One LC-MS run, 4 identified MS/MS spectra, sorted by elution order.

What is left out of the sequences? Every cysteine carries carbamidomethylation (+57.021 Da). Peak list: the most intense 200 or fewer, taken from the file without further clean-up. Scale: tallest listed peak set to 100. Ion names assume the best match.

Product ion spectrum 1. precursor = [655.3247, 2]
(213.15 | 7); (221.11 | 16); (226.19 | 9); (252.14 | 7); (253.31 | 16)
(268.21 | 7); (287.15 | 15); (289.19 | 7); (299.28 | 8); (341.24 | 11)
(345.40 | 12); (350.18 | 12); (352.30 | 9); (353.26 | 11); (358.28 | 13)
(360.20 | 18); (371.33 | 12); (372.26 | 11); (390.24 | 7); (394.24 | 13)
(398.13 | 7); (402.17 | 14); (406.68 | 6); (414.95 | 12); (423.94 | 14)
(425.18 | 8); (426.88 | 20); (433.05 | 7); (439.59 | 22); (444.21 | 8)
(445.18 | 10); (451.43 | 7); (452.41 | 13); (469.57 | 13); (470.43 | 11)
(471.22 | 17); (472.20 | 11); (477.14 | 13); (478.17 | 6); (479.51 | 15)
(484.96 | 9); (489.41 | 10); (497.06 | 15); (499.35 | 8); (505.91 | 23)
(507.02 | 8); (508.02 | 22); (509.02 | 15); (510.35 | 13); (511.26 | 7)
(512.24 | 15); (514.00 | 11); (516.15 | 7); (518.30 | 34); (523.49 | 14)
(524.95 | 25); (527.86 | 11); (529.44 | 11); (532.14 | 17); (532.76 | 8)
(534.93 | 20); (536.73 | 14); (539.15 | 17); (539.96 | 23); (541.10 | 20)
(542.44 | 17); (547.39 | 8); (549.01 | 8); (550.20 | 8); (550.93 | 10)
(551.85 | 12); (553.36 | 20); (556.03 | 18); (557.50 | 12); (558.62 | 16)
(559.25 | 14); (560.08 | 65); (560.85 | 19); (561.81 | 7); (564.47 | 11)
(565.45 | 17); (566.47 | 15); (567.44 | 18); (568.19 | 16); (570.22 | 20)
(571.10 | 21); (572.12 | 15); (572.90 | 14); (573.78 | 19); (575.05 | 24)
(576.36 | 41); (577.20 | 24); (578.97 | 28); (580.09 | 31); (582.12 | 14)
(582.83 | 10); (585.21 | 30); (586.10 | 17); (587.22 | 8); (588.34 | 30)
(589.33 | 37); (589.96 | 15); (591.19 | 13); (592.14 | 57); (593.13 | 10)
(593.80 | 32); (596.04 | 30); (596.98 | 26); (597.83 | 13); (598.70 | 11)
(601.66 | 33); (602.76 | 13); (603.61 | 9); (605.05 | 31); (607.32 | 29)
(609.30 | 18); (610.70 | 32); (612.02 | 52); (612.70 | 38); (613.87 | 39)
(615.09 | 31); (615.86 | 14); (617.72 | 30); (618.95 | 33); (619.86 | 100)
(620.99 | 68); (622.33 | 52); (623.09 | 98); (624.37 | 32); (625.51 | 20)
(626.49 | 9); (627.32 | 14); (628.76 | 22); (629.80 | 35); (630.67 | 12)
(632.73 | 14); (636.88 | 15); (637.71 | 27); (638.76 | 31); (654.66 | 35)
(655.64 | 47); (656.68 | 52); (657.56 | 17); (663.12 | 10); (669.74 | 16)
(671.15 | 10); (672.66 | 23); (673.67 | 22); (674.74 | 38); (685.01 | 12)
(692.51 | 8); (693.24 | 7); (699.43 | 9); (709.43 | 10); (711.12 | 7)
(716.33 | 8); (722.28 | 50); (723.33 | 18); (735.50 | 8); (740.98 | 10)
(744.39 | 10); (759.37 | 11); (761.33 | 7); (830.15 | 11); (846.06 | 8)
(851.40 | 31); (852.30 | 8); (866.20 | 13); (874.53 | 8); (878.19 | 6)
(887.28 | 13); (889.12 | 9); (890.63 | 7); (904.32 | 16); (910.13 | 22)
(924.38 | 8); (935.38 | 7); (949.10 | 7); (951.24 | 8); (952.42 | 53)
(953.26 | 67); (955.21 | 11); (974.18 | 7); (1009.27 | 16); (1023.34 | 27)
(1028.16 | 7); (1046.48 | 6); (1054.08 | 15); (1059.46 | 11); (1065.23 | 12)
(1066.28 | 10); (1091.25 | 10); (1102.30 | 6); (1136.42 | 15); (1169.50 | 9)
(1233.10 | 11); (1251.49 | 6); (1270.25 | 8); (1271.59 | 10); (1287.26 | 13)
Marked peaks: 623.09: y7+, 722.28: y8+, 851.40: y9+, 952.42: y10+, 1023.34: y11+, 605.05: y13++, 287.15: b3+, 588.34: b6+, 744.39: b8+, 1009.27: b11+, 570.22: b6-H2O+, 571.10: b6-NH3+, 716.33: a8+, 358.28: y4+ or b4+, 723.33: y8+ isotope, 852.30: y9+ isotope
Best candidate: TNAATEVGAHGGPK - secure, 99%

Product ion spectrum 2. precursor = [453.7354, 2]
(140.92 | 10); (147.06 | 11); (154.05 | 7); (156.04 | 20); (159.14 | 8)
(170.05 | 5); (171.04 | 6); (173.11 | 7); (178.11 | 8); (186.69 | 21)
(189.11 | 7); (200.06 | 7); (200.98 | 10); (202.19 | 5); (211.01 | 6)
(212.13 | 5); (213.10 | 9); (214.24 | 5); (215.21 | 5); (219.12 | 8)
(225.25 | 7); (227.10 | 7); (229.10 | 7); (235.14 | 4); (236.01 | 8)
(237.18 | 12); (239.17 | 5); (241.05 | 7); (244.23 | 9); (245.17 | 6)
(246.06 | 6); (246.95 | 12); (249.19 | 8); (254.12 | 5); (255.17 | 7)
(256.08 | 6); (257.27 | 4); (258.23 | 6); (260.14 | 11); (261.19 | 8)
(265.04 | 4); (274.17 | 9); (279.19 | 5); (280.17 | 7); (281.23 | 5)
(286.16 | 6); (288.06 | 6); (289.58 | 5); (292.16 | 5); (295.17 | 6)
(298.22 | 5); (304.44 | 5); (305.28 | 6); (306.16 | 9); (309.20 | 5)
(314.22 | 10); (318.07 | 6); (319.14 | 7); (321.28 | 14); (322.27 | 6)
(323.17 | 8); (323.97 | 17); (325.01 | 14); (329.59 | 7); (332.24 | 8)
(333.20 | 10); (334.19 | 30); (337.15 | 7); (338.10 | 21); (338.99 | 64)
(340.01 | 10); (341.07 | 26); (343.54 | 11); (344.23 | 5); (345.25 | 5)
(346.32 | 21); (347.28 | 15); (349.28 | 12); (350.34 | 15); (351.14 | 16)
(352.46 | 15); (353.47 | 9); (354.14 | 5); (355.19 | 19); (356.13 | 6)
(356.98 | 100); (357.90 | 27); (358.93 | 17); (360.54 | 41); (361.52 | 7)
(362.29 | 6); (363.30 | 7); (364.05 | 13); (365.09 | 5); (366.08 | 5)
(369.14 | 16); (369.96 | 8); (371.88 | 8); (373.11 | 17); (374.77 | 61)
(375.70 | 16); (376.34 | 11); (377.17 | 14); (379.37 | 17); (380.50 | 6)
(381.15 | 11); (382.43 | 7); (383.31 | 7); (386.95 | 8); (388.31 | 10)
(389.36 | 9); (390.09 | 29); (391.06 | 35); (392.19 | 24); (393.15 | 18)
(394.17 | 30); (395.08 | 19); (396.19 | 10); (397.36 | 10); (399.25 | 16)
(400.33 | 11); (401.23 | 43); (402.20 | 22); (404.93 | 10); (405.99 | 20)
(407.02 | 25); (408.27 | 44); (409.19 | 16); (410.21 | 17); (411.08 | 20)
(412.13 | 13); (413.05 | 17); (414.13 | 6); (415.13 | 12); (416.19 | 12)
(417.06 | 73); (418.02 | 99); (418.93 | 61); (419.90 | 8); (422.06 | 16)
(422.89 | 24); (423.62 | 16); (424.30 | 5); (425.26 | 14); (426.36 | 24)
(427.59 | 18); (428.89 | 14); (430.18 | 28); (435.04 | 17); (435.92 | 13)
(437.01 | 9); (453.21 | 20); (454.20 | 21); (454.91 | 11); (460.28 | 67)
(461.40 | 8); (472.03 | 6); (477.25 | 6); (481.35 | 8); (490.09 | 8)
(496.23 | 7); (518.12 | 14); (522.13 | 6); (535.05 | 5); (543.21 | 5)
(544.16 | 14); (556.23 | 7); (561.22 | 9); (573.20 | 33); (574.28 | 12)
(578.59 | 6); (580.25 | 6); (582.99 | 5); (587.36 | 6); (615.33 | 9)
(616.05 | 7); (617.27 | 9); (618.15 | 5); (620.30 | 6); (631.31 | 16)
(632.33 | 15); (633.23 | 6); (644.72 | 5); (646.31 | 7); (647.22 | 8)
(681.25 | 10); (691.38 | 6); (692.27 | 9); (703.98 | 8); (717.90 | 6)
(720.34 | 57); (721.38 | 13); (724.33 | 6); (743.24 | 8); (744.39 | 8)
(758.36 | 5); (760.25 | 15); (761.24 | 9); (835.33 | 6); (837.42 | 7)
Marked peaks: 147.06: y1+, 346.32: y3+, 460.28: y4+, 573.20: y5+, 720.34: y6+, 334.19: b3+, 561.22: b5+, 760.25: b7+, 159.14: a2+, 306.16: a3+, 461.40: y4+ isotope, 574.28: y5+ isotope, 721.38: y6+ isotope, 761.24: b7+ isotope
Best candidate: ADFLNAQK - secure, 99%

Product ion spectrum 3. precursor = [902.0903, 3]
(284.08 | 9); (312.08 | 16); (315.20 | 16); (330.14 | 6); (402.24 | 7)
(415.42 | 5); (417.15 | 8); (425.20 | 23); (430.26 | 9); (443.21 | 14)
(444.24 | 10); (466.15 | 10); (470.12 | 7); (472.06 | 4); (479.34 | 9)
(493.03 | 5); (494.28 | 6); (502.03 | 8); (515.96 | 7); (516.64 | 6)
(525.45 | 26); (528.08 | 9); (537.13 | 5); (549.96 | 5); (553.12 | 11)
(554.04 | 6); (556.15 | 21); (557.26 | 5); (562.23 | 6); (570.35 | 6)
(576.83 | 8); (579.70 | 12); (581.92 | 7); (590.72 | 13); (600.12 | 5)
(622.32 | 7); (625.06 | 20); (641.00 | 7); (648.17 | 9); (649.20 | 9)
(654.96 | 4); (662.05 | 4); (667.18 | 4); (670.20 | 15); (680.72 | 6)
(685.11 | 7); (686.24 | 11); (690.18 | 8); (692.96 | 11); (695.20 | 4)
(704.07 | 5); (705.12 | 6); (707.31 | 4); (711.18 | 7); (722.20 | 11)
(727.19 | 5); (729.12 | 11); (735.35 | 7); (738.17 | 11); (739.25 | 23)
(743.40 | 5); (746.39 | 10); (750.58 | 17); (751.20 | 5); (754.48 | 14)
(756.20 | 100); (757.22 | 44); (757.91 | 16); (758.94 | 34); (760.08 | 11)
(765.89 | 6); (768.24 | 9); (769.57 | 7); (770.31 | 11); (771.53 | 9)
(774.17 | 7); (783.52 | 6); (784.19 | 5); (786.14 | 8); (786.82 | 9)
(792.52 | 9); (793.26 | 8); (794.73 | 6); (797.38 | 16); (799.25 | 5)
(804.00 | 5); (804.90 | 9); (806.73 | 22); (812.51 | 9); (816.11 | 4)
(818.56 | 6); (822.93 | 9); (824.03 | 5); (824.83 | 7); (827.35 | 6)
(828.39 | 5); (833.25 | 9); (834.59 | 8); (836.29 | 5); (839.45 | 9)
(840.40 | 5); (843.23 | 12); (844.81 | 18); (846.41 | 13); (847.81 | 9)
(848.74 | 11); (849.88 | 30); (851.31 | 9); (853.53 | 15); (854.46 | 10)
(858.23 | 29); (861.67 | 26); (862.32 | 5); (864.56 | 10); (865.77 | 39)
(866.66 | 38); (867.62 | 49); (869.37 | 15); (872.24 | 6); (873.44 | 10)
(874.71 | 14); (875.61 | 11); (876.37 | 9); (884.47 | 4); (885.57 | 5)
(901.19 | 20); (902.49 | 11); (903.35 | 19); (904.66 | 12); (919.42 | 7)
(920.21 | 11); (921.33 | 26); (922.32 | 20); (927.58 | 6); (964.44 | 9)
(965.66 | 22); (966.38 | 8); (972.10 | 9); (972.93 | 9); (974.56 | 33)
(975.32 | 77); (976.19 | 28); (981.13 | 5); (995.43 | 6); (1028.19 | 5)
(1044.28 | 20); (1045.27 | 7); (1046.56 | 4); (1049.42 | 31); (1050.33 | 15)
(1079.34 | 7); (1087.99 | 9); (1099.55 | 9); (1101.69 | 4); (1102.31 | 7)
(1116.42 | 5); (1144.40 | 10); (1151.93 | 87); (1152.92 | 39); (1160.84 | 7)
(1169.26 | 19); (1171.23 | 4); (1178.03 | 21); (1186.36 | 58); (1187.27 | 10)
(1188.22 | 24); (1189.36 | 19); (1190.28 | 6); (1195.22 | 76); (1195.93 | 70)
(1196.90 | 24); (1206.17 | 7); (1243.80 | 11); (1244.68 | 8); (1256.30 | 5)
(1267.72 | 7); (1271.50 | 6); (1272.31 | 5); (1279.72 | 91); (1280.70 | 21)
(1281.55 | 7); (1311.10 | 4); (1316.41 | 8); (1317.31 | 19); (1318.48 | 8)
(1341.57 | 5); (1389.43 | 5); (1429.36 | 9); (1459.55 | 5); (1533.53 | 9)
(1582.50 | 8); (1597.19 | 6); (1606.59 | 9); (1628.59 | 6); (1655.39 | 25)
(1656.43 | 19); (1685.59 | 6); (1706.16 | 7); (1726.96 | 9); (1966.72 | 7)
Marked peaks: 756.20: y7+, 1316.41: y12+, 1317.31: y24++, 793.26: b8+, 921.33: b9+, 1049.42: b10+, 758.94: b14++, 975.32: b18++, 1087.99: b20++, 1151.93: b21++, 1195.22: b22++, 1279.72: b24++, 738.17: y7-H2O+, 1186.36: b22-H2O++, 757.22: y7+ isotope, 1050.33: b10+ isotope
Best candidate: AKPAPAQEQQPELQSESEPEQSPAQ - secure, 99%

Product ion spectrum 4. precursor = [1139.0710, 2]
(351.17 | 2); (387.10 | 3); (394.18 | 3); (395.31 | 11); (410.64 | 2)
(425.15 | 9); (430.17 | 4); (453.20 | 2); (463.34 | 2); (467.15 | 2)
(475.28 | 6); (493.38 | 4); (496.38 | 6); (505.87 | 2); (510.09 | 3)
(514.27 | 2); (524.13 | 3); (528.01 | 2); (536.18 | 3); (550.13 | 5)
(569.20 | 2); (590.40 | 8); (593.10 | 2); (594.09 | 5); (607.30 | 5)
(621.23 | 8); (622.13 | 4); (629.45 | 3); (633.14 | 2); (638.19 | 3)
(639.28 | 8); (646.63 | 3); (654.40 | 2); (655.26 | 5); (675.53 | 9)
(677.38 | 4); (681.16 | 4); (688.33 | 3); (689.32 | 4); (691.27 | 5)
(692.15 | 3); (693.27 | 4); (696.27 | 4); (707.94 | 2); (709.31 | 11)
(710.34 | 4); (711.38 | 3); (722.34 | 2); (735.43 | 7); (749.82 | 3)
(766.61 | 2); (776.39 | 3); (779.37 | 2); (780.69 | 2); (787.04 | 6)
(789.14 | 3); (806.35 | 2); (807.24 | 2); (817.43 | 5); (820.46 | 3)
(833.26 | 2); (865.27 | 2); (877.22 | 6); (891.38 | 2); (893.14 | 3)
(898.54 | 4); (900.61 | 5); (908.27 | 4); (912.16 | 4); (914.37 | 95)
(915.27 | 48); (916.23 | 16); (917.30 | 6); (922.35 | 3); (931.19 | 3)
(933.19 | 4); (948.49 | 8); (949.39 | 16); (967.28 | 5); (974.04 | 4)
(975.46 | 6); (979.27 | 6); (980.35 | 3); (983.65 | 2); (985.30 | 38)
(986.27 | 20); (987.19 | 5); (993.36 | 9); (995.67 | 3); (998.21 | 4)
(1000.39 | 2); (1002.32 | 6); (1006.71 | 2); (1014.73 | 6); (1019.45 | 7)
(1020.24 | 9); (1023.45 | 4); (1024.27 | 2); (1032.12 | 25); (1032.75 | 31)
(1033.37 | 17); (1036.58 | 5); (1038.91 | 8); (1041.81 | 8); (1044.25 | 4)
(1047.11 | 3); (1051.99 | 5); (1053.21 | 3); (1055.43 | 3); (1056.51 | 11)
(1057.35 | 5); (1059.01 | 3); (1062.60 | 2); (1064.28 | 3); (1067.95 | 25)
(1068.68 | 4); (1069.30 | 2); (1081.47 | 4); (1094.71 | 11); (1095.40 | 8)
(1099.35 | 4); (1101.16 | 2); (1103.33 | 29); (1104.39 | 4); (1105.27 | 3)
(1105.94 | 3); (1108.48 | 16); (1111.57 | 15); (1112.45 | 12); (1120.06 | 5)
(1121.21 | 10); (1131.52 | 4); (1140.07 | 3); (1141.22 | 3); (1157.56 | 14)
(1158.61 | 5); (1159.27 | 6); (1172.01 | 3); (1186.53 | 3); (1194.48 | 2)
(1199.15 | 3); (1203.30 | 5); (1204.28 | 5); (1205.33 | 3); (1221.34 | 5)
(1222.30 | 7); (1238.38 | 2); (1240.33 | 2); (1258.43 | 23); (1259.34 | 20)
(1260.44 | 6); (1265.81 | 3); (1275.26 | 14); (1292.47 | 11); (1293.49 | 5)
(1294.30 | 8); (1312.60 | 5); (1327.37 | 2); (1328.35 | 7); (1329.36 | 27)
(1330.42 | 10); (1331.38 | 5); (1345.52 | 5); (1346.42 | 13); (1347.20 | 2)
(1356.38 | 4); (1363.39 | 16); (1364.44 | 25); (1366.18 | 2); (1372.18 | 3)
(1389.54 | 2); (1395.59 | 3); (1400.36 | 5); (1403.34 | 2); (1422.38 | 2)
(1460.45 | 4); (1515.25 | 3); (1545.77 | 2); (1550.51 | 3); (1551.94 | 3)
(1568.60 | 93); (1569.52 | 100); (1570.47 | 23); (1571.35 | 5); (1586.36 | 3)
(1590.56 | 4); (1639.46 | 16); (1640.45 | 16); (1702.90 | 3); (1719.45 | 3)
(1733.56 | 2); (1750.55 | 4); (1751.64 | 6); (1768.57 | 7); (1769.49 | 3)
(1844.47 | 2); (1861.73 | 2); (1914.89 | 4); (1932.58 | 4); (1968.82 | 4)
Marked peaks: 689.32: y7+, 914.37: y10+, 985.30: y11+, 1056.51: y12+, 1157.56: y13+, 1258.43: y14+, 1329.36: y15+, 1568.60: y18+, 1639.46: y19+, 1032.75: y23++, 1067.95: y24++, 510.09: b6+, 638.19: b7+, 709.31: b8+, 806.35: b9+, 877.22: b10+, 948.49: b11+, 1019.45: b12+, 1221.34: b14+, 1292.47: b15+, 1363.39: b16+, 1460.45: b17+, 967.28: y11-H2O+, 621.23: b7-NH3+, 691.27: b8-H2O+, 789.14: b9-NH3+, 1002.32: b12-NH3+, 1345.52: b16-H2O+, 1346.42: b16-NH3+, 681.16: a8+, 1103.33: b13-NH3+ or y25++, 622.13: b7-NH3+ isotope, 710.34: b8+ isotope, 915.27: y10+ isotope, 986.27: y11+ isotope, 1057.35: y12+ isotope, 1158.61: y13+ isotope, 1259.34: y14+ isotope, 1293.49: b15+ isotope, 1330.42: y15+ isotope, 1569.52: y18+ isotope, 1640.45: y19+ isotope
Best candidate: AAAPQAQAPAAATTAAPGAVDEAAGK - secure, 99%

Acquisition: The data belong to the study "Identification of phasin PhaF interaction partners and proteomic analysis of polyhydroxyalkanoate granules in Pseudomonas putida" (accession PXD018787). This one is from Pseudomonas putida KT2440. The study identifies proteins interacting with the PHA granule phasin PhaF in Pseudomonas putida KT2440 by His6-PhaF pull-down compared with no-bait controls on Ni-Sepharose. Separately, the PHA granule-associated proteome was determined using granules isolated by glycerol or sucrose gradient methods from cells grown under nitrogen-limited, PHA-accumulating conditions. Sample conditions: strain: KT2440; material: PHA granules; medium: M63 nitrogen-limited minimal medium with 15 mM sodium octanoate; time: 24 hours; extract: glycerol gradient granule isolation. The protein sample was treated with trypsin for digestion. Instrument used: LTQ Orbitrap Velos. Fragmentation used: CID. Expect fragment mass errors of up to 0.5 m/z.